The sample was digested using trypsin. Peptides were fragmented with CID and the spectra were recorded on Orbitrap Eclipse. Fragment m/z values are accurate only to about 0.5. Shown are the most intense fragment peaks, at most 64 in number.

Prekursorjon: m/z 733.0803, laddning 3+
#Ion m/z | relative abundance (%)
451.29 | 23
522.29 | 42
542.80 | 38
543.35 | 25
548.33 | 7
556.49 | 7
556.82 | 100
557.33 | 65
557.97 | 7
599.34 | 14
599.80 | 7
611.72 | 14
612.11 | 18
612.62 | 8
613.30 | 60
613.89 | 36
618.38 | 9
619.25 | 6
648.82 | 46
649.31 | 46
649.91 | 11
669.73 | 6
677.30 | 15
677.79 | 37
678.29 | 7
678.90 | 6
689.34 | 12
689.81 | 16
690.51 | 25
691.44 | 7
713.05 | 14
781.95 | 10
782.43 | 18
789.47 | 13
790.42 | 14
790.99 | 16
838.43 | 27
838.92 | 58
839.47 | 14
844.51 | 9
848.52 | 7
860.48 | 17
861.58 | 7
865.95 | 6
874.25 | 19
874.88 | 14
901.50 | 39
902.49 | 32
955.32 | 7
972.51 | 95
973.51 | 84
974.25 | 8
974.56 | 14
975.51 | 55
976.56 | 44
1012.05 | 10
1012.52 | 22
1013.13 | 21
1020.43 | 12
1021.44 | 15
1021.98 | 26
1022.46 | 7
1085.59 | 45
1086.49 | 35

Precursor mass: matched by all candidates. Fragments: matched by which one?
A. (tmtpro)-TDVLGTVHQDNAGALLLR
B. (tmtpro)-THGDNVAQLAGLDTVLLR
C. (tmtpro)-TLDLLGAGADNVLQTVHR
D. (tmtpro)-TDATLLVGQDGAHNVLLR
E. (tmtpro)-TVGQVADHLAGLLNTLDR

E = (tmtpro)-TVGQVADHLAGLLNTLDR. Totals of matched b and y ions: 6 for A, 4 for B, 5 for C, 3 for D and 19 for E.

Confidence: 0.99
Peak assignments:
| m/z | ion |
|---|---|
| 451.29 | y(8)^2+ |
| 543.35 | y(10)^2+ |
| 556.82 | b(8)^2+ |
| 612.11 | y(11)^2+ |
| 613.30 | b(9)^2+ |
| 618.38 | y(5) |
| 648.82 | b(10)^2+ |
| 677.79 | b(11)^2+ |
| 690.51 | b(4) |
| 691.44 | b(4) isotope |
| 789.47 | b(5) |
| 790.42 | b(13)^2+ |
| 844.51 | y(7) |
| 860.48 | b(6) |
| 861.58 | b(6) isotope |
| 901.50 | y(8) |
| 972.51 | y(9) |
| 975.51 | b(7) |
| 1012.52 | b(17)^2+ |
| 1085.59 | y(10) |
| 1086.49 | y(10) isotope |